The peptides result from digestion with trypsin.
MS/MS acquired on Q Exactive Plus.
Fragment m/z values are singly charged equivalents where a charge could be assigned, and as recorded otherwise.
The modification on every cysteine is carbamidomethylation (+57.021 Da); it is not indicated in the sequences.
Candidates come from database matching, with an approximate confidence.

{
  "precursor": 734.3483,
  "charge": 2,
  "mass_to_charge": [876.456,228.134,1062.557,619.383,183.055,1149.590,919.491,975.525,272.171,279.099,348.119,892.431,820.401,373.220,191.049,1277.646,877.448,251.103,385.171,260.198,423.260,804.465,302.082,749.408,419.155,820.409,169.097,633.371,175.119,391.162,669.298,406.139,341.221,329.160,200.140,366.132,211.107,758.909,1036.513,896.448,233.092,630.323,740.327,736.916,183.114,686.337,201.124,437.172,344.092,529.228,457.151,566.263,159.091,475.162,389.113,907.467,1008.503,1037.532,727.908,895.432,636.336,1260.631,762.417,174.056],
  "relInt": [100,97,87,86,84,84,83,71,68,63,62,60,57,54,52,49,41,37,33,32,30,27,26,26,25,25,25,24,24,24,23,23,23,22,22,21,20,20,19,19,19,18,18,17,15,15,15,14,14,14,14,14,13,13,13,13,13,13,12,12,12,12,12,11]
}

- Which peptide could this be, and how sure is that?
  {"(+43.01)-M(+15.99)QSSVNEFLTPR": "90%"}

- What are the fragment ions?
  y7 876.456
y9 1062.557
y10 1149.590
y8 975.525
y2 272.171
y3 373.220
b1 191.049
y11 1277.646
b2-NH3 302.082
y5 633.371
y1 175.119
int(NEF) 391.162
b3 406.139
y11-H2O(2+) 630.323
b4-H2O 475.162
b3-NH3 389.113
y11-NH3 1260.631
y6 762.417